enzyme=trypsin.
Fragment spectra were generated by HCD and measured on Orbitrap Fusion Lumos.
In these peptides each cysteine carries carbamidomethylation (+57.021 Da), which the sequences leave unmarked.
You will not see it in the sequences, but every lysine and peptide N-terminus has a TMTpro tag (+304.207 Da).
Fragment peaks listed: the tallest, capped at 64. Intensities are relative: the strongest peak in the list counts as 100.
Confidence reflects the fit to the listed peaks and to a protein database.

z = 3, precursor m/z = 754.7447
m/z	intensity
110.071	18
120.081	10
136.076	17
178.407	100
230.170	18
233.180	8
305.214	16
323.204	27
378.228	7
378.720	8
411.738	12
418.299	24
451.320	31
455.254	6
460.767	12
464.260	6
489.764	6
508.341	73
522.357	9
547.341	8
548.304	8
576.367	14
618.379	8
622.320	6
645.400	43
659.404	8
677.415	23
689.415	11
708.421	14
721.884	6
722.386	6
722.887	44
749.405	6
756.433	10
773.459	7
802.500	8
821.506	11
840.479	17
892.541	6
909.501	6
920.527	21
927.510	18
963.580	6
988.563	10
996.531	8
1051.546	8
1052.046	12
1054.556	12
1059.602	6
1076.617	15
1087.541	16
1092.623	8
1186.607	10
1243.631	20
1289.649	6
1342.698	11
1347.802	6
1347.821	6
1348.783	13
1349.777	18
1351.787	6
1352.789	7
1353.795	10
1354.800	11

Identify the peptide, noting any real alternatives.
LGTTYSCVGVFQHGK
Est. probability: 0.99

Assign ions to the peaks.
110.071 = imm(H) | 120.081 = imm(F) | 136.076 = imm(Y) | 305.214 = intact tag | 323.204 = y3++ | 378.720 = y4-NH3++ | 418.299 = b1 | 451.320 = y1 | 460.767 = y5++ | 508.341 = y2 | 576.367 = b3 | 645.400 = y3 | 659.404 = b4-H2O | 677.415 = b4 | 756.433 = y4-NH3 | 773.459 = y4 | 840.479 = b5 | 909.501 = b6-H2O | 920.527 = y5 | 927.510 = b6 | 1076.617 = y7 | 1087.541 = b7 | 1186.607 = b8 | 1243.631 = b9 | 1342.698 = b10

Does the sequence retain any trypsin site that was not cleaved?
None present.

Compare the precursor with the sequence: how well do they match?
The computed m/z is 754.7447; the error is therefore 0.0 ppm.